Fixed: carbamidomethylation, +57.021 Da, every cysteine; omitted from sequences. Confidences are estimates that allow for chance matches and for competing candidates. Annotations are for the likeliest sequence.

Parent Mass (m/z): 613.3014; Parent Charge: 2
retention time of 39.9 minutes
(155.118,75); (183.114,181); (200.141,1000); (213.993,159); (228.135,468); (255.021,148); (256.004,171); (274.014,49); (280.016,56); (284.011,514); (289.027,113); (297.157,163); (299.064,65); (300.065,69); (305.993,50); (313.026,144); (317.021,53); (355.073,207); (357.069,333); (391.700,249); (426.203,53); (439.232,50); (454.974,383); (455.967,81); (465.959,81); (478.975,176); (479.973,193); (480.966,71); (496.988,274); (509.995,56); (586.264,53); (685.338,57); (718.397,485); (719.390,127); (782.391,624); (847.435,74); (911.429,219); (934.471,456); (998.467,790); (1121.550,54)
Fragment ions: a2 (200.141), y8 (998.467), y6 (782.391), y6-CH4SO (718.397), b2 (228.135), y8-CH4SO (934.471), y6²⁺ (391.700), y7 (911.429), b3-H2O (297.157), y7-CH4SO (847.435), y5 (685.338), y4 (586.264), b4-H2O (426.203), y3 (439.232)
Proposed sequence: NLSEPVM[+15.9949]TYR
Confidence in the match: almost certain
PTMs: oxidation on M7 | Monoisotopic mass: 1224.5809 Da | Error: +6.0 ppm | Share of listed intensity explained: 55% | Backbone bonds with an ion: 6 of 9 | Source protein: Oligophrenin-1 (OPHN1, O60890) | Protein positions: 455-464 | Order taken from the database: N1-L2, T8-R10

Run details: The biological source of the sample is Homo sapiens. Proteolysis: trypsin. Frag. method: HCD.